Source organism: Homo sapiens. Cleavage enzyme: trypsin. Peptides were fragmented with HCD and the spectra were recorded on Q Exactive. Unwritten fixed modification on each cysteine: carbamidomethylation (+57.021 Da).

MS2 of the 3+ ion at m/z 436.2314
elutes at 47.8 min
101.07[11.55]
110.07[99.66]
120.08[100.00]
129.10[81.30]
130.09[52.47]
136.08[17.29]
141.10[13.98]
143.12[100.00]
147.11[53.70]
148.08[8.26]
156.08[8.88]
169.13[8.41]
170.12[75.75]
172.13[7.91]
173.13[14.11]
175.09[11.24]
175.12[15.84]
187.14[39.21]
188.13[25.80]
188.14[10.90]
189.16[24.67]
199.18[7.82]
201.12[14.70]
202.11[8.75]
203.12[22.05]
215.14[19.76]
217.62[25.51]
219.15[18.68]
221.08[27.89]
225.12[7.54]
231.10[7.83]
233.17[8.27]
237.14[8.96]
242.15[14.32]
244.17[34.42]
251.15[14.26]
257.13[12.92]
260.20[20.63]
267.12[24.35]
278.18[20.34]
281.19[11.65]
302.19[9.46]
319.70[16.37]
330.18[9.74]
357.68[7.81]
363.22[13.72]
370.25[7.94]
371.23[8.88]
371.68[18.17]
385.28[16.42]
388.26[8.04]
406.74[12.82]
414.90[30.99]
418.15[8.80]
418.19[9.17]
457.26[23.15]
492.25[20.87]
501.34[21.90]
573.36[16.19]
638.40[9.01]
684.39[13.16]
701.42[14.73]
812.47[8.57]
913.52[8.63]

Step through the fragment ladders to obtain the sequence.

Precursor m/z = 436.2314, charge = 3+, neutral mass = 1305.672 Da.

y series, read from the C-terminus, beginning at water plus a proton (19.018):
y1 147.11: +128.09 = K
y2 260.20: +113.09 = L/I
y3 388.26: +128.06 = Q
y4 501.34: +113.08 = L/I
y5 638.40: +137.06 = H
y7 812.47: +174.07 = maybe S + S
y8 913.52: +101.05 = T
Delta (MH+ - last y): 393.16 = residues not identified by this step

So far the sequence reads [gap 393.16]T[gap 174.07]HLQLK, with masses in place of the unread parts. L stands for leucine or isoleucine, which have the same mass.

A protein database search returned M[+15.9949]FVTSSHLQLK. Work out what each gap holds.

The gap of 393.16 is M[+15.9949]FV, calculated 393.172.
The gap of 174.07 is SS, calculated 174.064.
Peptide mass: 1305.675 Da (calculated).

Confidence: very strong
Annotated peaks:
y_1	147.11
y_2	260.20
y_3	388.26
y_4	501.34
y_5	638.40
y_5^2	319.70
y_6^2	363.22
y_7	812.47
y_7^2	406.74
y_8	913.52
y_8^2	457.26
y_1-H2O	129.10
y_1-NH3	130.09
y_3-H2O	370.25
y_3-NH3	371.23
b_3-CH4SO	330.18
a_2	267.12
prec-CH4SO^3	414.90
immonium Q	101.07
immonium H	110.07
immonium F	120.08